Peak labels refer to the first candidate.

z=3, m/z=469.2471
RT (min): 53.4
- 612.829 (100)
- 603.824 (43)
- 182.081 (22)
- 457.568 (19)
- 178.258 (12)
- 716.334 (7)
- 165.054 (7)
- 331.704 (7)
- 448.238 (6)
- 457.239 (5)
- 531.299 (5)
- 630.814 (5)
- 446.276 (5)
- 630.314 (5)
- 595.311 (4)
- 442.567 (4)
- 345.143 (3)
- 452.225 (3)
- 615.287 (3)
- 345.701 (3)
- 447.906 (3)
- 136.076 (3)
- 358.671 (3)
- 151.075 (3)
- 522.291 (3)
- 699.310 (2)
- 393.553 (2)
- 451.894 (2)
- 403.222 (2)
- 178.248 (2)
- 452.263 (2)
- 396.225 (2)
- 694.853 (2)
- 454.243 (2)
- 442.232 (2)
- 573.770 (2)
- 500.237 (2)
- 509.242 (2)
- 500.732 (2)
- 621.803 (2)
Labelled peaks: 612.829 b10(2+); 603.824 b10-H2O(2+); 182.081 y1; 716.334 y5; 531.299 b9(2+); 630.814 y10-H2O(2+) isotope; 446.276 b4; 630.314 y10-H2O(2+); 345.143 y2; 615.287 y4; 345.701 b6(2+); 136.076 immonium Y; 358.671 y5(2+); 522.291 b9-H2O(2+); 699.310 y5-NH3; 396.225 b7(2+); 573.770 y9-H2O(2+); 500.237 y8-H2O(2+); 509.242 y8(2+); 500.732 y8-NH3(2+)
Best match: KLFGPFTRNYY, 0.99
PTMs: none
Formula: C69H96N16O16
Error: +0.3 ppm
Intensity explained: 71%
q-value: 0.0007
Precursor neutral mass: 1404.719 Da
Residues the ladder does not order: K1-F3, P5-F6, R8-N9

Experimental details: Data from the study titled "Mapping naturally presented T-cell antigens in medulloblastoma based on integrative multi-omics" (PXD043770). The sample was prepared from Homo sapiens. Recorded for this sample: material: brain tumor tissue; clinical group: medulloblastoma; extract: HLA class I immunoprecipitation (W6/32). Protease: none. Instrument: Orbitrap Fusion Lumos; fragmentation: CID.